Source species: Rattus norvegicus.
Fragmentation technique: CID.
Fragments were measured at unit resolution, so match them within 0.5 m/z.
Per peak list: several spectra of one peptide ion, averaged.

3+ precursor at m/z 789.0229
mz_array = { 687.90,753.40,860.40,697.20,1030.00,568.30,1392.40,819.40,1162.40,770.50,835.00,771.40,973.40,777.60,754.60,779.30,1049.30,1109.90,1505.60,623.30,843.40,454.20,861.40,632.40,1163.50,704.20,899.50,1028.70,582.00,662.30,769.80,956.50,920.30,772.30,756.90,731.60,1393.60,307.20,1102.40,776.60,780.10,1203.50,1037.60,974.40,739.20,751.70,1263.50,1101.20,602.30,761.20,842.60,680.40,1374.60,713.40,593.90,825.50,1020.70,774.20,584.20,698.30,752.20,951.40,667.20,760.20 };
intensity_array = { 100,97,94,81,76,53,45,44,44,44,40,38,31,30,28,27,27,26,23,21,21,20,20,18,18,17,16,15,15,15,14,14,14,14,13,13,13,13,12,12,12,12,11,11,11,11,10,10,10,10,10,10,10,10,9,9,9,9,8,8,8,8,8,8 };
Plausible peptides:
* YQQELEEEITELYENFC[+57.0215]K [confident, 99%]
PTMs: carbamidomethylation on C17; Share of listed intensity explained: 67%; Cleavages seen: 13 of 17; Protein match: Atlastin-3 (Atl3, Q0ZHH6); Residues: 413-430; Order not fixed by the main ion series: Y1-Q2, Q3-L5
Matched peaks: 307.20 is y2, 454.20 is y3, 568.30 is y4, 697.20 is y5, 860.40 is y6, 973.40 is y7, 1102.40 is y8, 1203.50 is y9, 602.30 is y9^2+, 1037.60 is y16^2+, 662.30 is b5, 920.30 is b7, 1049.30 is b8, 1162.40 is b9, 582.00 is b9^2+, 1263.50 is b10, 632.40 is b10^2+, 1392.40 is b11, 1505.60 is b12, 753.40 is b12^2+, 835.00 is b13^2+, 899.50 is b14^2+, 956.50 is b15^2+, 1030.00 is b16^2+, 1109.90 is b17^2+, 774.20 is b6-NH3, 623.30 is b10-H2O^2+, 687.90 is b11-H2O^2+, 698.30 is y5 13C, 861.40 is y6 13C, 974.40 is y7 13C, 1163.50 is b9 13C, 1393.60 is b11 13C